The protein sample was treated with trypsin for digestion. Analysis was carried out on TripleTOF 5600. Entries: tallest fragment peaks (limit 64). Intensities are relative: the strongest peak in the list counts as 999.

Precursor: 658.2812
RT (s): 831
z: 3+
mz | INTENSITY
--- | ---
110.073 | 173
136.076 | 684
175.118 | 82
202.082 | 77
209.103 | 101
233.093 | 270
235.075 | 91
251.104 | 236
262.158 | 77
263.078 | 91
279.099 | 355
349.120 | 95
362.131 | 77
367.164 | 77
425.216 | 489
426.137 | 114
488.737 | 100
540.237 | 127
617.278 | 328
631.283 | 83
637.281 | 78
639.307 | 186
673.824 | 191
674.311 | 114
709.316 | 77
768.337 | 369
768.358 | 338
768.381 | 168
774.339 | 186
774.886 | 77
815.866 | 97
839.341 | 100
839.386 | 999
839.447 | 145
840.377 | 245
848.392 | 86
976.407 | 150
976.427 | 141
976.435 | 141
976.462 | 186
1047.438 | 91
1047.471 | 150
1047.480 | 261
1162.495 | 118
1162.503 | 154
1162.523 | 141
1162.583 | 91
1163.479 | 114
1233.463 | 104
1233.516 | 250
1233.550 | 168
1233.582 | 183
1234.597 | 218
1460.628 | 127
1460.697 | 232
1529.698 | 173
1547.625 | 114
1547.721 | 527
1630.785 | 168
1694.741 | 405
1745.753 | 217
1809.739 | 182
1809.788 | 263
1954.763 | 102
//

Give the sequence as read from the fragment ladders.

Charge 3+ and m/z 658.2812 put the neutral mass of the precursor at 1971.822 Da.

y ladder from the C-terminus, baseline water + proton = 19.018:
y1 175.118: +156.100 = R
y3 425.216: +250.098 = maybe S + Y; order not shown
y4 540.237: +115.021 = D
y5 639.307: +99.070 = V
y6 768.358: +129.051 = E
y7 839.386: +71.028 = A
y8 976.462: +137.076 = H
y9 1047.480: +71.018 = A
y10 1162.503: +115.023 = D
y11 1233.550: +71.047 = A
y13 1460.697: +227.147 = maybe A + R, or K + V; order not shown
y14 1547.721: +87.024 = S
y15 1694.741: +147.020 = M(+15.99)
Last y ion to MH+: 278.09 = maybe D + Y, or M + M(+15.99); order not shown

b-ion series, N-terminus onward, starting at 1.007 (a proton):
b2 279.099: +278.092 = maybe D + Y, or F + M, or M + M(+15.99); order not shown
b3 426.137: +147.038 = M(+15.99)

The steps fix <278.092>M[Oxidation]S<227.147>ADAHAEVD<250.098>R, where a mass stands for residues that they leave open.

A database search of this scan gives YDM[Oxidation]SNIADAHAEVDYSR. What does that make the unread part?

- YD: calculated 278.090, observed 278.092
- NI: calculated 227.127, observed 227.147
- YS: calculated 250.095, observed 250.098
Total: 1971.827 Da calculated, 1971.822 Da from the precursor.

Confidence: 99%
What each peak is: 175.118 -> y1; 425.216 -> y3; 540.237 -> y4; 639.307 -> y5; 768.358 -> y6; 839.386 -> y7; 976.462 -> y8; 488.737 -> y8^2; 1047.480 -> y9; 1162.503 -> y10; 1233.550 -> y11; 617.278 -> y11^2; 673.824 -> y12^2; 1460.697 -> y13; 1547.721 -> y14; 1694.741 -> y15; 1809.788 -> y16; 279.099 -> b2; 426.137 -> b3; 1529.698 -> y14-18; 251.104 -> a2; 202.082 -> internal SN; 209.103 -> internal AH; 235.075 -> internal M[Oxidation]S; 349.120 -> internal M[Oxidation]SN; 110.073 -> imm H; 136.076 -> imm Y